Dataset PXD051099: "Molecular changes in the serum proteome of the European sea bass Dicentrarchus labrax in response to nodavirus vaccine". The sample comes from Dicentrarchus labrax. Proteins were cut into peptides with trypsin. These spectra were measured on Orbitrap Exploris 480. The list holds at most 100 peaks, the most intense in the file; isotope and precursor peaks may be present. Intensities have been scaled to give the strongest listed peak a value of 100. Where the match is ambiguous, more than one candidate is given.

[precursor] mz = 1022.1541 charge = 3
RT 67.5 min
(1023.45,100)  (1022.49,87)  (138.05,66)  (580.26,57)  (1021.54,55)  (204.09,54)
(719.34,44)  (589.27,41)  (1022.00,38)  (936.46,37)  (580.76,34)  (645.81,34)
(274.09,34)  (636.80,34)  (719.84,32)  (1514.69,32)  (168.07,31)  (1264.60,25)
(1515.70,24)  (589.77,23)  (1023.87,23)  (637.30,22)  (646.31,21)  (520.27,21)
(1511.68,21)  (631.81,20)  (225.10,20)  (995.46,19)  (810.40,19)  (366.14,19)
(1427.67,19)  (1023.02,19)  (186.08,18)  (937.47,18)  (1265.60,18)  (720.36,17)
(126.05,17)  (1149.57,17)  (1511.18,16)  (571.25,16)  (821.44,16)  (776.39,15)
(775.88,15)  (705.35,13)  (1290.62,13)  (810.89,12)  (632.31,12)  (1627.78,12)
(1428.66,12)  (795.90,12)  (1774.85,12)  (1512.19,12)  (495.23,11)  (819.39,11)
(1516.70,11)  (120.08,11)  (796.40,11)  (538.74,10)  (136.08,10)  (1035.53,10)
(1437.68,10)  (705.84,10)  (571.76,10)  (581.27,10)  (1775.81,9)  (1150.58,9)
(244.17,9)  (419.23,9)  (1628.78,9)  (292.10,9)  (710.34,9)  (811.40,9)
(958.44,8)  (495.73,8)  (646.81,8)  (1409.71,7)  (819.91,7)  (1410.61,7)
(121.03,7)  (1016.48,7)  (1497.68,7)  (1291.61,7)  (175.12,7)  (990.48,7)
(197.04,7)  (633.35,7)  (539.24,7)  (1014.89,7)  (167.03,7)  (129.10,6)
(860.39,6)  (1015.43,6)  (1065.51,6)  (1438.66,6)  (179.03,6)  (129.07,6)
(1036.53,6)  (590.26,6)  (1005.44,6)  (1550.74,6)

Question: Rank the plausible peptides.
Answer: HSVLEGNHDSTIFLSYDNVDTSITNSAK
Certainty: 0.99
Also possible: none close

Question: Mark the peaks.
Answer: 120.08 F immonium, 129.10 y1-H2O, 136.08 Y immonium, 225.10 b2, 419.23 y4, 495.23 b9++, 495.73 b9++ 13C, 520.27 y5, 538.74 b10++, 539.24 b10++ 13C, 580.26 b11-H2O++, 580.76 b11-H2O++ 13C, 581.27 b11-H2O++ 13C2, 589.27 b11++, 589.77 b11++ 13C, 633.35 y6, 636.80 b12-H2O++, 637.30 b12-H2O++ 13C, 645.81 b12++, 646.31 b12++ 13C, 646.81 b12++ 13C2, 710.34 b13-H2O++, 719.34 b13++, 719.84 b13++ 13C, 775.88 b14++, 776.39 b14++ 13C, 810.40 b15-H2O++, 810.89 b15-H2O++ 13C, 819.39 b15++, 821.44 y8, 936.46 y9, 937.47 y9 13C, 958.44 b17++, 1016.48 prec-NH3+++, 1035.53 y10, 1149.57 y11, 1150.58 y11 13C, 1264.60 y12, 1265.60 y12 13C, 1290.62 b12, 1291.61 b12 13C, 1427.67 y13, 1437.68 b13, 1497.68 y14-NH3, 1514.69 y14, 1515.70 y14 13C, 1516.70 y14 13C2, 1550.74 b14, 1627.78 y15, 1628.78 y15 13C, 1774.85 y16

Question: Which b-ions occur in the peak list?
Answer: b2, b9, b10, b11, b12, b13, b14, b15 and b17.

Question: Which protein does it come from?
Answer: Vitellogenin domain-containing protein (pum2, A0A8C4GTF6), residues 2814 to 2841.

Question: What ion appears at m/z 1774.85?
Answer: The peak at m/z 1774.85 comes from y16, that is, the last 16 residues (FLSYDNVDTSITNSAK), charge 1+.